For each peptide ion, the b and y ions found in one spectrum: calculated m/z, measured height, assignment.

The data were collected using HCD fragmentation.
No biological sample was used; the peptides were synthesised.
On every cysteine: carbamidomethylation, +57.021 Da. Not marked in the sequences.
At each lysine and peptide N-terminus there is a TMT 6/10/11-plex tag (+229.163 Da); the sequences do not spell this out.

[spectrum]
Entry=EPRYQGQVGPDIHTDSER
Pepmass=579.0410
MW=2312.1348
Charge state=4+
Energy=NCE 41
Masse 175.12 Int. 20 "y1"
Masse 304.16 Int. 1 "y2"
Masse 306.69 Int. 3 "b3^2"
Masse 359.21 Int. 18 "b1"
Masse 372.67 Int. 24 "y6^2"
Masse 388.22 Int. 1 "b4^2"
Masse 391.19 Int. 30 "y3"
Masse 429.21 Int. 4 "y7^2"
Masse 452.25 Int. 5 "b5^2"
Masse 480.76 Int. 7 "b6^2"
Masse 506.22 Int. 14 "y4"
Masse 544.79 Int. 29 "b7^2"
Masse 563.76 Int. 2 "y10^2"
Masse 594.32 Int. 10 "b8^2"
Masse 607.27 Int. 50 "y5"
Masse 622.83 Int. 21 "b9^2"
Masse 671.36 Int. 3 "b10^2"
Masse 728.87 Int. 100 "b11^2"
Masse 744.33 Int. 16 "y6"
Masse 775.43 Int. 2 "b4"
Masse 785.41 Int. 5 "b12^2"
Masse 857.41 Int. 3 "y7"
Masse 1088.57 Int. 3 "b7"
Masse 1126.51 Int. 2 "y10"

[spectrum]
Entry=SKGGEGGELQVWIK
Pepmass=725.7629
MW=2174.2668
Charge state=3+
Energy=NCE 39
Masse 317.20 Int. 3 "b1"
Masse 337.73 Int. 2 "b2^2"
Masse 366.24 Int. 2 "b3^2"
Masse 376.28 Int. 80 "y1"
Masse 394.76 Int. 2 "b4^2"
Masse 459.28 Int. 17 "b5^2"
Masse 487.79 Int. 7 "b6^2"
Masse 489.36 Int. 56 "y2"
Masse 516.30 Int. 16 "b7^2"
Masse 580.82 Int. 100 "b8^2"
Masse 637.36 Int. 51 "b9^2"
Masse 674.46 Int. 5 "b2"
Masse 675.44 Int. 63 "y3"
Masse 701.39 Int. 96 "b10^2"
Masse 731.48 Int. 1 "b3"
Masse 750.92 Int. 19 "b11^2"
Masse 774.51 Int. 25 "y4"
Masse 788.50 Int. 2 "b4"
Masse 843.96 Int. 2 "b12^2"
Masse 902.57 Int. 6 "y5"
Masse 917.55 Int. 4 "b5"
Masse 974.57 Int. 3 "b6"
Masse 1015.65 Int. 2 "y6"
Masse 1031.59 Int. 3 "b7"
Masse 1160.63 Int. 9 "b8"
Masse 1273.72 Int. 5 "b9"
Masse 1401.77 Int. 4 "b10"
Masse 1500.84 Int. 1 "b11"
Masse 1501.82 Int. 1 "y12"

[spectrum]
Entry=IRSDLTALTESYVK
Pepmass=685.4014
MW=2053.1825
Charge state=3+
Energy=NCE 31
Masse 250.18 Int. 2 "b2^2"
Masse 319.71 Int. 2 "y3^2"
Masse 343.25 Int. 11 "b1"
Masse 351.21 Int. 34 "b4^2"
Masse 376.28 Int. 89 "y1"
Masse 407.75 Int. 5 "b5^2"
Masse 458.28 Int. 10 "b6^2"
Masse 475.34 Int. 85 "y2"
Masse 478.27 Int. 2 "y6^2"
Masse 493.80 Int. 50 "b7^2"
Masse 550.34 Int. 77 "b8^2"
Masse 600.86 Int. 60 "b9^2"
Masse 638.41 Int. 55 "y3"
Masse 665.38 Int. 100 "b10^2"
Masse 701.41 Int. 4 "b4"
Masse 708.90 Int. 73 "b11^2"
Masse 725.44 Int. 92 "y4"
Masse 790.43 Int. 29 "b12^2"
Masse 814.50 Int. 3 "b5"
Masse 839.96 Int. 21 "b13^2"
Masse 854.48 Int. 45 "y5"
Masse 856.48 Int. 5 "y13^2"
Masse 915.55 Int. 6 "b6"
Masse 955.53 Int. 52 "y6"
Masse 986.58 Int. 24 "b7"
Masse 1068.61 Int. 9 "y7"
Masse 1099.67 Int. 22 "b8"
Masse 1139.65 Int. 13 "y8"
Masse 1200.71 Int. 8 "b9"
Masse 1329.76 Int. 6 "b10"
Masse 1353.78 Int. 6 "y10"
Masse 1416.79 Int. 5 "b11"

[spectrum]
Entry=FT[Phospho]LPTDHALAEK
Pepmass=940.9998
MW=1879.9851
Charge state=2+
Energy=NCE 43
Masse 376.28 Int. 100 "y1"
Masse 377.24 Int. 94 "b1"
Masse 449.27 Int. 4 "y6^2"
Masse 505.32 Int. 48 "y2"
Masse 557.31 Int. 2 "y8^2"
Masse 558.25 Int. 4 "b2"
Masse 576.36 Int. 70 "y3"
Masse 689.44 Int. 48 "y4"
Masse 760.48 Int. 32 "y5"
Masse 897.54 Int. 30 "y6"
Masse 1012.56 Int. 5 "y7"
Masse 1113.61 Int. 4 "y8"
Masse 1210.66 Int. 14 "y9"
Masse 1323.75 Int. 2 "y10"

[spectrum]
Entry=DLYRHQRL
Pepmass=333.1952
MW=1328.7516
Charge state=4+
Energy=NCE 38
Masse 132.10 Int. 1 "y1"
Masse 277.16 Int. 5 "y4^2"
Masse 288.20 Int. 7 "y2"
Masse 345.20 Int. 100 "b1"
Masse 355.21 Int. 6 "y5^2"
Masse 389.23 Int. 4 "b4^2"
Masse 416.26 Int. 13 "y3"
Masse 436.75 Int. 18 "y6^2"
Masse 458.28 Int. 12 "b2"
Masse 493.29 Int. 1 "y7^2"
Masse 553.32 Int. 9 "y4"
Masse 621.34 Int. 3 "b3"

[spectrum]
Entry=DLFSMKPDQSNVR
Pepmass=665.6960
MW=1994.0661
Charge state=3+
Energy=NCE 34
Masse 175.12 Int. 24 "y1"
Masse 345.20 Int. 24 "b1"
Masse 458.28 Int. 12 "b2"
Masse 586.83 Int. 6 "y8^2"
Masse 590.84 Int. 82 "b6^2"
Masse 603.32 Int. 71 "y5"
Masse 605.35 Int. 12 "b3"
Masse 652.35 Int. 6 "y9^2"
Masse 692.38 Int. 12 "b4"
Masse 695.87 Int. 12 "y10^2"
Masse 696.88 Int. 100 "b8^2"
Masse 760.91 Int. 6 "b9^2"
Masse 769.40 Int. 12 "y11^2"
Masse 804.43 Int. 6 "b10^2"
Masse 815.40 Int. 29 "y7"
Masse 825.95 Int. 24 "y12^2"
Masse 861.45 Int. 24 "b11^2"
Masse 910.98 Int. 18 "b12^2"

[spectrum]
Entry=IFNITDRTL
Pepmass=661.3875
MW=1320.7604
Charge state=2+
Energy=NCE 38
Masse 132.10 Int. 6 "y1"
Masse 233.15 Int. 19 "y2"
Masse 343.25 Int. 70 "b1"
Masse 389.25 Int. 100 "y3"
Masse 490.32 Int. 26 "b2"
Masse 504.28 Int. 6 "y4"
Masse 545.32 Int. 38 "b7^2"
Masse 595.84 Int. 9 "b8^2"
Masse 604.37 Int. 63 "b3"
Masse 717.45 Int. 30 "b4"
Masse 818.50 Int. 12 "b5"
Masse 832.45 Int. 12 "y7"
Masse 933.52 Int. 29 "b6"
Masse 979.52 Int. 37 "y8"

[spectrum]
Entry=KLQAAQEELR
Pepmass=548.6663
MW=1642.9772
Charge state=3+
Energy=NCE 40
Masse 175.12 Int. 78 "y1"
Masse 288.20 Int. 100 "y2"
Masse 294.22 Int. 29 "b1^2"
Masse 350.76 Int. 20 "b2^2"
Masse 414.79 Int. 61 "b3^2"
Masse 417.25 Int. 17 "y3"
Masse 450.31 Int. 45 "b4^2"
Masse 485.83 Int. 54 "b5^2"
Masse 546.29 Int. 8 "y4"
Masse 549.86 Int. 63 "b6^2"
Masse 587.43 Int. 9 "b1"
Masse 614.38 Int. 60 "b7^2"
Masse 674.35 Int. 10 "y5"
Masse 678.90 Int. 42 "b8^2"
Masse 700.51 Int. 4 "b2"
Masse 735.44 Int. 12 "b9^2"
Masse 816.42 Int. 29 "y7"
Masse 828.57 Int. 6 "b3"
Masse 899.61 Int. 6 "b4"
Masse 944.48 Int. 17 "y8"
Masse 970.64 Int. 7 "b5"
Masse 1057.56 Int. 28 "y9"
Masse 1098.70 Int. 2 "b6"
Masse 1227.75 Int. 2 "b7"

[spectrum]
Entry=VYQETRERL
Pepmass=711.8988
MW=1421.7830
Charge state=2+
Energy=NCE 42
Masse 132.10 Int. 2 "y1"
Masse 288.20 Int. 37 "y2"
Masse 329.24 Int. 100 "b1"
Masse 417.25 Int. 15 "y3"
Masse 492.30 Int. 41 "b2"
Masse 503.78 Int. 9 "b6^2"
Masse 547.78 Int. 5 "y8^2"
Masse 568.30 Int. 11 "b7^2"
Masse 573.35 Int. 3 "y4"
Masse 620.36 Int. 40 "b3"
Masse 646.35 Int. 25 "b8^2"
Masse 674.39 Int. 11 "y5"
Masse 749.40 Int. 41 "b4"
Masse 850.45 Int. 14 "b5"
Masse 1094.56 Int. 26 "y8"

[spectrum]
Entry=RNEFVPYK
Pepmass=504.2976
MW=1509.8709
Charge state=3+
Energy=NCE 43
Masse 193.64 Int. 4 "b1^2"
Masse 250.66 Int. 8 "b2^2"
Masse 315.18 Int. 100 "b3^2"
Masse 318.70 Int. 7 "y3^2"
Masse 376.28 Int. 39 "y1"
Masse 386.27 Int. 3 "b1"
Masse 388.72 Int. 26 "b4^2"
Masse 438.25 Int. 6 "b5^2"
Masse 486.78 Int. 3 "b6^2"
Masse 500.31 Int. 2 "b2"
Masse 539.34 Int. 26 "y2"
Masse 629.36 Int. 11 "b3"
Masse 636.39 Int. 32 "y3"
Masse 735.46 Int. 1 "y4"
Masse 776.43 Int. 9 "b4"
Masse 875.49 Int. 2 "b5"

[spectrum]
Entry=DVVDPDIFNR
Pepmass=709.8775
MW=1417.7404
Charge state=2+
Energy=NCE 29
Masse 175.12 Int. 10 "y1"
Masse 289.16 Int. 2 "y2"
Masse 345.20 Int. 16 "b1"
Masse 436.23 Int. 2 "y3"
Masse 444.27 Int. 11 "b2"
Masse 543.33 Int. 9 "b3"
Masse 549.31 Int. 47 "y4"
Masse 658.36 Int. 100 "b4"
Masse 761.39 Int. 76 "y6"
Masse 870.44 Int. 17 "b6"
Masse 876.42 Int. 1 "y7"
Masse 975.49 Int. 2 "y8"
Masse 983.52 Int. 3 "b7"
Masse 1074.56 Int. 2 "y9"
Masse 1244.64 Int. 1 "b9"

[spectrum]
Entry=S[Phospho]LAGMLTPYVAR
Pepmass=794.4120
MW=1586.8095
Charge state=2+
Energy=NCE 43
Masse 175.12 Int. 100 "y1"
Masse 246.16 Int. 20 "y2"
Masse 345.22 Int. 6 "y3"
Masse 397.17 Int. 31 "b1"
Masse 508.29 Int. 3 "y4"
Masse 510.25 Int. 3 "b2"
Masse 581.29 Int. 8 "b3"
Masse 605.34 Int. 50 "y5"
Masse 638.31 Int. 13 "b4"
Masse 706.39 Int. 14 "y6"
Masse 769.35 Int. 18 "b5"
Masse 819.47 Int. 11 "y7"
Masse 882.44 Int. 6 "b6"
Masse 950.51 Int. 4 "y8"
Masse 1007.53 Int. 22 "y9"
Masse 1078.57 Int. 22 "y10"
Masse 1191.66 Int. 12 "y11"

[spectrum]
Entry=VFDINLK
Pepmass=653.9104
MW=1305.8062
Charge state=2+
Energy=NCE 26
Masse 329.24 Int. 57 "b1"
Masse 376.28 Int. 24 "y1"
Masse 476.31 Int. 14 "b2"
Masse 489.36 Int. 11 "y2"
Masse 591.33 Int. 100 "b3"
Masse 603.40 Int. 23 "y3"
Masse 704.42 Int. 16 "b4"
Masse 716.49 Int. 86 "y4"
Masse 818.46 Int. 11 "b5"
Masse 831.51 Int. 16 "y5"
Masse 931.55 Int. 12 "b6"
Masse 978.58 Int. 49 "y6"